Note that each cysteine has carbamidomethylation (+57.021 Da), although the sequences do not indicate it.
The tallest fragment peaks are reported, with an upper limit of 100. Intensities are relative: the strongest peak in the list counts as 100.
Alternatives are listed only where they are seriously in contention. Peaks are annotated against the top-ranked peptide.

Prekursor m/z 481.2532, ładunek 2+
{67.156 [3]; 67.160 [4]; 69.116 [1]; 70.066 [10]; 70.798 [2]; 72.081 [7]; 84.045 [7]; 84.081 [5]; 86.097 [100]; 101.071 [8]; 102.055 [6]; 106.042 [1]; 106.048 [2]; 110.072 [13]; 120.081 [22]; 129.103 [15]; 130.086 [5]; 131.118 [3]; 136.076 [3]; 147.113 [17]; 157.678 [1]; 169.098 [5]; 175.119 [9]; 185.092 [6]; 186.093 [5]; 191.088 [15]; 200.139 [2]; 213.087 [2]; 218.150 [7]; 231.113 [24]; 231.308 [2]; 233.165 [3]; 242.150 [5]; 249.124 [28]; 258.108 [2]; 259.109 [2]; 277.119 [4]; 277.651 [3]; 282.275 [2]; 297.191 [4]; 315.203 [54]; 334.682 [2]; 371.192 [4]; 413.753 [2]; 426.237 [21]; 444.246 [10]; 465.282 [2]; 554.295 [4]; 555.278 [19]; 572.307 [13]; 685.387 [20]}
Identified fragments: [(70.066, "P immonium"), (84.045, "E-18 immonium"), (84.081, "K-17 immonium"), (86.097, "L/I immonium"), (101.071, "Q immonium"), (102.055, "a1"), (120.081, "F immonium"), (129.103, "y1-18"), (130.086, "y1-17"), (147.113, "y1"), (169.098, "internal PA"), (200.139, "y2-18"), (218.150, "y2"), (242.150, "internal LQ"), (249.124, "a2"), (258.108, "internal QE"), (259.109, "b2-18"), (277.119, "b2"), (277.651, "y5-18^2"), (297.191, "y3-18"), (315.203, "y3"), (334.682, "y6-17^2"), (371.192, "internal LQE"), (426.237, "y4-18"), (444.246, "y4"), (554.295, "y5-18"), (555.278, "y5-17"), (572.307, "y5"), (685.387, "y6")]
Best candidate: EFLQEPAK
Assignment confidence: almost certain
Precursor mass error: +0.2 ppm | Intensity explained: 78% | Backbone bonds with an ion: 6 of 7 | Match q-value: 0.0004 | Source protein: ATP-dependent zinc metalloprotease FtsH (ftsH1, A0ABY3Z1S7) | Protein positions: 188-195 | Protein's organism: Streptomyces rimosus | Precursor neutral mass: 960.492 Da | Order taken from the database: E1-F2

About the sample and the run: In terms of species, the sample is from Streptomyces rimosus subsp. rimosus. Experimental condition: material: cells. The protease here was trypsin. The instrument used was Q Exactive HF. The peak lists were processed by MaxQuant, which moves fragments of known charge to their 1+ m/z.